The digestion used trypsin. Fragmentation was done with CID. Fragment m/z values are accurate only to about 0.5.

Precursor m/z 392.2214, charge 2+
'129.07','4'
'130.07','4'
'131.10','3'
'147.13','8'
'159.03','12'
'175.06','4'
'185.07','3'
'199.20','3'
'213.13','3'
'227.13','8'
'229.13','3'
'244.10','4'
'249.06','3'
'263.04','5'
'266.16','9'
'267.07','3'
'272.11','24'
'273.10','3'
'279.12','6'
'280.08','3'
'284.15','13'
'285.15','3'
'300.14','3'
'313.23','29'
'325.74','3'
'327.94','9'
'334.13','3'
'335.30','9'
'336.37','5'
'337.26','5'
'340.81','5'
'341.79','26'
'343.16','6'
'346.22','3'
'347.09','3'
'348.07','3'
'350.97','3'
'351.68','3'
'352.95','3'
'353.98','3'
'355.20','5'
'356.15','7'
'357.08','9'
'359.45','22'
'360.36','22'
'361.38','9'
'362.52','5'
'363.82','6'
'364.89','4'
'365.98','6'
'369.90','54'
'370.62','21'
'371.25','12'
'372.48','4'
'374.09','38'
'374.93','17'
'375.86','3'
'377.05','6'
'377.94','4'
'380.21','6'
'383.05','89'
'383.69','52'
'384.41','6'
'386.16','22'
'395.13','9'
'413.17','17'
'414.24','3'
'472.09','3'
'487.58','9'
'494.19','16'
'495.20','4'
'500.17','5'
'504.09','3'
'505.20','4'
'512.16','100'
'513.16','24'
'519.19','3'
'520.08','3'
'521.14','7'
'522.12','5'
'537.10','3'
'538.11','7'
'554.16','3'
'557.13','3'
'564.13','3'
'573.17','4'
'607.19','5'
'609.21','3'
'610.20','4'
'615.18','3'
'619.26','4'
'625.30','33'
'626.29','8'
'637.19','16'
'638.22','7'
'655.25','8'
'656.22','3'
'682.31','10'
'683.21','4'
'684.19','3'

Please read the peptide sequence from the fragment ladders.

Charge 2+ and m/z 392.2214 put the neutral mass of the precursor at 782.428 Da.

y ladder (C-terminus first), start = water + proton (19.018):
y1 147.13: +128.11 = K/Q
y2 284.15: +137.02 = H
y3 413.17: +129.02 = E
y4 512.16: +98.99 = V
y5 625.30: +113.14 = L/I
y6 682.31: +57.01 = G
Difference between MH+ and the last y ion: 101.13 = T

b series (read from the N-terminus; start 1.007, a proton):
b2 159.03: +158.02 = a gap that fits A + S, or G + T (order open)
b3 272.11: +113.08 = L/I
b4 371.25: +99.14 = V
b5 500.17: +128.92 = E
b6 637.19: +137.02 = H
Subtracting water and the last b ion from MH+: 128.23 = K/Q

The matching peptide is TGIVEHK; 782.429 Da is its calculated mass. The steps do not tell L from I or K from Q, so the letters chosen there are not shown by the ladders.

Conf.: 0.99
Annotated peaks:
147.13 y1 +K
284.15 y2 +H
413.17 y3 +E
512.16 y4 +V
625.30 y5 +I
313.23 y5++
682.31 y6 +G
341.79 y6++
159.03 b2 +TG
272.11 b3 +I
371.25 b4 +V
500.17 b5 +E
637.19 b6 +H
129.07 y1-H2O
130.07 y1-NH3
266.16 y2-H2O
395.13 y3-H2O
494.19 y4-H2O
619.26 b6-H2O
244.10 a3
383.05 prec-H2O++
414.24 y3 M+1
513.16 y4 M+1
626.29 y5 M+1
638.22 b6 M+1
683.21 y6 M+1